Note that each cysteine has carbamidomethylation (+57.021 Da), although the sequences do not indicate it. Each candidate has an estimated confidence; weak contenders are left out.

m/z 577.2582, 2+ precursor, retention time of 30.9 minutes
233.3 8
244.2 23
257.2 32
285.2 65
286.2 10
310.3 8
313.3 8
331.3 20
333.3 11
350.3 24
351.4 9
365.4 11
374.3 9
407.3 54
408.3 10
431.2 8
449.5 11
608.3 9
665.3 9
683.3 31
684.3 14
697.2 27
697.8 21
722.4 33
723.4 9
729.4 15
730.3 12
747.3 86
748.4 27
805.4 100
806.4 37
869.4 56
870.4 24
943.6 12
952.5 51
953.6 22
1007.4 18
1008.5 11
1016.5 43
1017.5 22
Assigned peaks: 747.3 is b6, 285.2 is b2, 869.4 is y7, 407.3 is y3, 1016.5 is y8, 722.4 is y6, 257.2 is a2, 748.4 is b6 isotope, 870.4 is y7 isotope, 1017.5 is y8 isotope, 1007.4 is b8, 729.4 is b6-H2O, 1008.5 is b8 isotope, 408.3 is y3 isotope, 723.4 is y6 isotope, 374.3 is b6 2+, 608.3 is y5, 310.3 is y2
Candidate sequences: {"HFM(ox)NSNPYK": "99%"}
Mods: oxidation on M3 | Chemical formula: C51H72N14O15S | Precursor error: -0.3 ppm | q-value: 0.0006 | Source protein: Murein peptide amidase A (B9G79_10155, A0A1Z3N8U8) | Protein positions: 50-58 | Species: Bdellovibrio bacteriovorus | Order not shown by the fragments: S5-N6

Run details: Experimental condition: organism: Bdellovibrio bacteriovorus; material: cells; extract: sucrose gradient top fraction (soluble cytosolic proteins); method: LTQ Orbitrap Velos, CID, 120 min stepped gradient. Cleavage enzyme: trypsin. For these spectra the fragmentation method was CID. The fragment scans are low resolution (about ±0.5 m/z).